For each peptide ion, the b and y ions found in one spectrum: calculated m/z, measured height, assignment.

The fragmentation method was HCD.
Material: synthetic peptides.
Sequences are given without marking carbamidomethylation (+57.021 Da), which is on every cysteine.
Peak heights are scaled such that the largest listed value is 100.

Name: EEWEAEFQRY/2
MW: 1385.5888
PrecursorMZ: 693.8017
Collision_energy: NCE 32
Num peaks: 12
182.081 8 y1
259.092 17 b2
338.182 13 y2
445.172 5 b3
466.241 14 y3
574.214 3 b4
613.309 41 y4
742.352 44 y5
813.389 100 y6
942.432 62 y7
1128.511 35 y8
1257.553 1 y9

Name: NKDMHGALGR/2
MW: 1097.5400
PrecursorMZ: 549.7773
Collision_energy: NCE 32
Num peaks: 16
175.119 17 y1
232.140 8 y2
243.145 17 b2
305.675 12 y6(2+)
345.224 6 y3
358.172 29 b3
371.195 12 y7(2+)
416.262 8 y4
428.708 14 y8(2+)
473.283 60 y5
492.756 37 y9(2+)
610.342 60 y6
626.271 17 b5
741.382 61 y7
856.409 100 y8
867.414 6 b8

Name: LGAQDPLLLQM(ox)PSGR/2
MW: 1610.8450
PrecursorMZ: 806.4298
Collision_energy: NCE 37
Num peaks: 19
171.113 63 b2
175.119 13 y1
232.140 10 y2
242.150 37 b3
319.172 3 y3
370.208 23 b4
416.225 100 y4
485.235 33 b5
563.261 33 y5
564.316 13 y10(2+)
582.288 7 b6
691.319 40 y6
695.372 13 b7
804.403 63 y7
808.456 10 b8
917.487 43 y8
1030.571 13 y9
1127.624 77 y10
1242.651 13 y11

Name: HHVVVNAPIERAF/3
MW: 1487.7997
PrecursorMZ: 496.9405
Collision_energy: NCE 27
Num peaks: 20
166.086 1 y1
237.135 3 b4(2+)
275.125 11 b2
286.669 8 b5(2+)
343.690 57 b6(2+)
366.706 98 y6(2+)
374.194 10 b3
379.209 23 b7(2+)
393.224 5 y3
402.224 8 y7(2+)
427.735 3 b8(2+)
473.262 26 b4
522.267 23 y4
572.330 22 b5
635.351 29 y5
686.373 29 b6
732.404 100 y6
757.410 28 b7
803.441 7 y7
917.484 6 y8

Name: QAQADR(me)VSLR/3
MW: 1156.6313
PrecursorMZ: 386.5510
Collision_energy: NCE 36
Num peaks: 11
175.119 100 y1
200.103 19 b2
288.203 17 y2
322.714 69 y5(2+)
375.235 53 y3
380.227 30 y6(2+)
415.746 79 y7(2+)
474.303 50 y4
479.775 51 y8(2+)
492.267 3 b9(2+)
515.294 26 y9(2+)

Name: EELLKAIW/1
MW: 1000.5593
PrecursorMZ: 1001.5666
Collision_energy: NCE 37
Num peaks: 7
205.097 6 y1
259.092 100 b2
318.181 5 y2
372.177 50 b3
485.261 6 b4
517.313 5 y4
684.393 25 b6

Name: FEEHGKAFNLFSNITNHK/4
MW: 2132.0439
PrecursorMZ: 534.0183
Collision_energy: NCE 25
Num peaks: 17
277.118 30 b2
306.677 20 y5(2+)
398.215 20 y3
407.214 10 y7(2+)
499.262 100 y4
576.637 30 y15(3+)
579.286 10 b15(3+)
587.288 50 b10(2+)
612.346 20 y5
619.652 40 y16(3+)
660.822 20 b11(2+)
662.666 30 y17(3+)
662.987 50 b17(3+)
704.338 30 b12(2+)
726.389 20 y6
761.360 60 b13(2+)
813.421 30 y7

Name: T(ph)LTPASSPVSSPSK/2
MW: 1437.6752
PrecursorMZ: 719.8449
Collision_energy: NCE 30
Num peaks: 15
147.113 3 y1
234.145 1 y2
295.105 24 b2
331.198 17 y3
396.153 14 b3
418.230 5 y4
505.262 7 y5
522.272 34 y11(2+)
572.796 11 y12(2+)
701.383 15 y7
788.415 8 y8
875.447 14 y9
946.484 14 y10
1043.537 100 y11
1144.584 3 y12

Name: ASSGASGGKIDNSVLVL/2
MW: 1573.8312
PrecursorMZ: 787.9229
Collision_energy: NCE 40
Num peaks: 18
132.102 22 y1
159.076 63 b2
231.170 100 y2
246.108 5 b3
303.130 62 b4
374.167 37 b5
461.199 21 b6
466.228 5 b11(2+)
518.221 10 b7
523.249 16 b12(2+)
566.765 16 b13(2+)
575.242 10 b8
703.337 30 b9
816.421 44 b10
931.448 36 b11
1045.491 25 b12
1132.523 46 b13
1231.591 15 b14

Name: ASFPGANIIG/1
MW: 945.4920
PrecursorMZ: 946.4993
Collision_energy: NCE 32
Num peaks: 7
460.219 6 b5
531.256 15 b6
641.362 100 y7
645.299 20 b7
758.383 32 b8
788.430 17 y8
871.467 3 b9